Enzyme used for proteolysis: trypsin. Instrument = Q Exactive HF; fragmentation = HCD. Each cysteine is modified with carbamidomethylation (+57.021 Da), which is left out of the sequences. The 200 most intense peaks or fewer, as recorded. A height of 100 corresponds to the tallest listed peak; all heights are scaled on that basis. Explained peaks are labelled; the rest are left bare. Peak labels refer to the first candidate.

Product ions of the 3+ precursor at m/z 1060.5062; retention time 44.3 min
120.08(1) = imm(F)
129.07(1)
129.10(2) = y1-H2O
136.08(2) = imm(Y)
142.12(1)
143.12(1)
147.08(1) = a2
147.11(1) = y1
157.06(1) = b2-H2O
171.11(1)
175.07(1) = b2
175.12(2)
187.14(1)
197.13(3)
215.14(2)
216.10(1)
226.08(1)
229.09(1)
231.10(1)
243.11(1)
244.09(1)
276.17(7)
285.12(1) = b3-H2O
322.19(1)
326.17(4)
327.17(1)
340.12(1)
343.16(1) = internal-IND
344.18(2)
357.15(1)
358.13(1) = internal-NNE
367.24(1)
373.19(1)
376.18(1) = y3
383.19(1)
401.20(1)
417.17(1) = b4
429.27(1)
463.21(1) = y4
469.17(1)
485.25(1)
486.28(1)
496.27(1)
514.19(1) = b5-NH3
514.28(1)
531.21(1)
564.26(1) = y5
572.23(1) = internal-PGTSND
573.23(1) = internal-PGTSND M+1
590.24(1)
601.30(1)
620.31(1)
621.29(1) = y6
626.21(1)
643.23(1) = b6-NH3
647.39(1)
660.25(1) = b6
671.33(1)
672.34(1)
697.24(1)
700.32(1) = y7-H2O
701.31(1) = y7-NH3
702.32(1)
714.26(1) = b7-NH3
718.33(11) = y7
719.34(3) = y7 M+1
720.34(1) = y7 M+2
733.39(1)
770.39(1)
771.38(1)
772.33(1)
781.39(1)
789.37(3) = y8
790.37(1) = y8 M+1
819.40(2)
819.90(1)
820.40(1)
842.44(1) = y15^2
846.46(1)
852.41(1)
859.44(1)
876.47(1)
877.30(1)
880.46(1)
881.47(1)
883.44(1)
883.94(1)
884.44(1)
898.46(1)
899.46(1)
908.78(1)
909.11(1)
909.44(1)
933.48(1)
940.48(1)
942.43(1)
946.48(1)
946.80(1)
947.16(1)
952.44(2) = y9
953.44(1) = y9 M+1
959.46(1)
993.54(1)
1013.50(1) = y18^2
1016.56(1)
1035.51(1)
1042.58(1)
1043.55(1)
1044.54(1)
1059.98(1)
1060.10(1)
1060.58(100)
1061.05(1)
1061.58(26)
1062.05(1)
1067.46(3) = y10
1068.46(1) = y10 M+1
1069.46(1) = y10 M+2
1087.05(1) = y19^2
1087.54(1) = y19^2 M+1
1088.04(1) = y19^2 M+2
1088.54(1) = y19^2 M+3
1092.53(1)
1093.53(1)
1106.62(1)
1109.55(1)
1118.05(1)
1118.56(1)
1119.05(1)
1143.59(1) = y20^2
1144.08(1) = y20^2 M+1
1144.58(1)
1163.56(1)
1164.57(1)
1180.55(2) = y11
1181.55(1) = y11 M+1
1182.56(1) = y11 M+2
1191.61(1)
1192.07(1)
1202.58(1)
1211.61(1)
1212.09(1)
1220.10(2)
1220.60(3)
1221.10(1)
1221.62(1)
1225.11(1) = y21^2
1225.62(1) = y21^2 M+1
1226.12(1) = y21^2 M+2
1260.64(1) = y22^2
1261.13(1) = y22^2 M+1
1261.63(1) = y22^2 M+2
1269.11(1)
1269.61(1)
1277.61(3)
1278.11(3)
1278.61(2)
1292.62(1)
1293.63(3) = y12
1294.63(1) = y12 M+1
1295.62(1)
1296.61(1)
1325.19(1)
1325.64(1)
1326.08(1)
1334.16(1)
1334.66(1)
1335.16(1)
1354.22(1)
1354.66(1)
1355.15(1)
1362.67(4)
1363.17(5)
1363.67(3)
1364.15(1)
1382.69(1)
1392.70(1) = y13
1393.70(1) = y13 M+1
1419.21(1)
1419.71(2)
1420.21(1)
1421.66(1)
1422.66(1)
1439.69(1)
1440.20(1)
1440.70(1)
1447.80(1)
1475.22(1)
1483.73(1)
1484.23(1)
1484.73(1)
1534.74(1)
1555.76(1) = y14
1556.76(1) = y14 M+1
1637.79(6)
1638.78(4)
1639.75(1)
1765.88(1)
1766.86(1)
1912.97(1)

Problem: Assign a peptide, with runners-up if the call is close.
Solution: SSQNNEAYLFINDKYVLLDYAPGTSNDK (prob. 99%)

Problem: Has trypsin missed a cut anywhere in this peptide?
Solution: 1 altogether: after K14.

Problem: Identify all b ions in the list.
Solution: b2, b4 and b6.

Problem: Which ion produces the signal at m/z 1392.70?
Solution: Assignment for m/z 1392.70: y13, i.e. the last 13 residues (VLLDYAPGTSNDK), charge 1+.